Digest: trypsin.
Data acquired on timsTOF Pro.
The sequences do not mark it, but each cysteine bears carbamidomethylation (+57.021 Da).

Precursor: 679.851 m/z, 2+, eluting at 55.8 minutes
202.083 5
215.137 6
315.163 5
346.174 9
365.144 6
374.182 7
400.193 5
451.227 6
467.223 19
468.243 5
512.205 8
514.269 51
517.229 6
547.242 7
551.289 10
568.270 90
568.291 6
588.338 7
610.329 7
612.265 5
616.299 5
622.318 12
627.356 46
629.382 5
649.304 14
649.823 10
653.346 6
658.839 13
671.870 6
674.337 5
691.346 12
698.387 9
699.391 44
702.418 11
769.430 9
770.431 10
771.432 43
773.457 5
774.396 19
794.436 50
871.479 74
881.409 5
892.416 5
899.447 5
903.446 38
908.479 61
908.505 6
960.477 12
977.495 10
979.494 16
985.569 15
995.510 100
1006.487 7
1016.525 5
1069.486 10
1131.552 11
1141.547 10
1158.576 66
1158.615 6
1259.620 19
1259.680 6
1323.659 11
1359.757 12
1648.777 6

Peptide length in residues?
It has 11 residues.

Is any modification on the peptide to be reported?
No, none to report.

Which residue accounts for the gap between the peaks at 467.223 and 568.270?
A residue mass of 101.048, that of threonine (T), matches the observed gap of 101.047.

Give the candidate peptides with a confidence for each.
VTYSNLLTYER 99%

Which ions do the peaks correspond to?
internal-SN = 202.083, internal-LT = 215.137, internal-SNL = 315.163, b3-H2O = 346.174, internal-YSN = 365.144, y3 = 467.223, y4 = 568.270, b7-NH3 = 774.396, y6 = 794.436, y7 = 908.479, y8-H2O = 977.495, y8 = 995.510, y9-NH3 = 1141.547, y9 = 1158.576, y10 = 1259.620

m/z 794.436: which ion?
The m/z 794.436 peak is y6, meaning the last 6 residues (LLTYER), charge 1+.